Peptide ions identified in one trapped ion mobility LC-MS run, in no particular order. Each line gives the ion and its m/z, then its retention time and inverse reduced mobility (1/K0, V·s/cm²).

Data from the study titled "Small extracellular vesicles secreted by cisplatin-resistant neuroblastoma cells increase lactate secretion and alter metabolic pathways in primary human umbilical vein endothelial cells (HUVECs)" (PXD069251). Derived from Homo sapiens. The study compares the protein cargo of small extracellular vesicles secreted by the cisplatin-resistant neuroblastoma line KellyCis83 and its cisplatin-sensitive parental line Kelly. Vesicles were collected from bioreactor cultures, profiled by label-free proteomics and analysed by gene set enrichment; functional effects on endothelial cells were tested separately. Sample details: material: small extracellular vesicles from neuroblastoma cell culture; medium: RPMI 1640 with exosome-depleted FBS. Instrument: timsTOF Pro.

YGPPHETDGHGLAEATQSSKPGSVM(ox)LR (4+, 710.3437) RT 20.1 min; 1/K0 = 0.955
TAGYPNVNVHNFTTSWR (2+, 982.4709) RT 33.1 min; 1/K0 = 1.143
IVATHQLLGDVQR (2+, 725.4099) RT 22.5 min; 1/K0 = 1.032
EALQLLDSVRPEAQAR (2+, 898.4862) RT 32.6 min; 1/K0 = 1.144
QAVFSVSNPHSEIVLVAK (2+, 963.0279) RT 33.9 min; 1/K0 = 1.246
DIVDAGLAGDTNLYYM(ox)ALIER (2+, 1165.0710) RT 52.2 min; 1/K0 = 1.271
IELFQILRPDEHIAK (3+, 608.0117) RT 39.6 min; 1/K0 = 0.878
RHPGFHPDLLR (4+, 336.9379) RT 14.9 min; 1/K0 = 0.716
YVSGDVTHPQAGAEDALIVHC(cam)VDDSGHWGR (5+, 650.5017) RT 32.0 min; 1/K0 = 0.930
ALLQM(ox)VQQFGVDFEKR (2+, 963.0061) RT 42.4 min; 1/K0 = 1.184
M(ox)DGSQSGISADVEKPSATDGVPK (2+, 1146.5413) RT 21.2 min; 1/K0 = 1.198
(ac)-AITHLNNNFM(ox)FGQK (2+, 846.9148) RT 29.5 min; 1/K0 = 1.082
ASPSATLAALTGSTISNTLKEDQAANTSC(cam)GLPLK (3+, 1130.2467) RT 49.2 min; 1/K0 = 1.317
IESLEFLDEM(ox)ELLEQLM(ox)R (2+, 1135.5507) RT 55.9 min; 1/K0 = 1.232
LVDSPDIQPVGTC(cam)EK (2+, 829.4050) RT 25.3 min; 1/K0 = 1.051
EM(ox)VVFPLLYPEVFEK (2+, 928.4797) RT 57.1 min; 1/K0 = 1.131
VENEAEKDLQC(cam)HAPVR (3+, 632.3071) RT 16.4 min; 1/K0 = 0.876
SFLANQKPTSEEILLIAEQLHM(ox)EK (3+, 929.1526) RT 43.6 min; 1/K0 = 1.153
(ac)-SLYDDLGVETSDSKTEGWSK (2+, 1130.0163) RT 39.6 min; 1/K0 = 1.241
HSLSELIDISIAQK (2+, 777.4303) RT 40.6 min; 1/K0 = 1.049
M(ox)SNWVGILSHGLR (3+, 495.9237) RT 38.2 min; 1/K0 = 0.815
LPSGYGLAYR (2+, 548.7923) RT 26.1 min; 1/K0 = 0.888
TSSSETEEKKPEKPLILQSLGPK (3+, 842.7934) RT 22.2 min; 1/K0 = 1.016
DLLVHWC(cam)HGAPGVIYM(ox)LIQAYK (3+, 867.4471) RT 54.2 min; 1/K0 = 0.983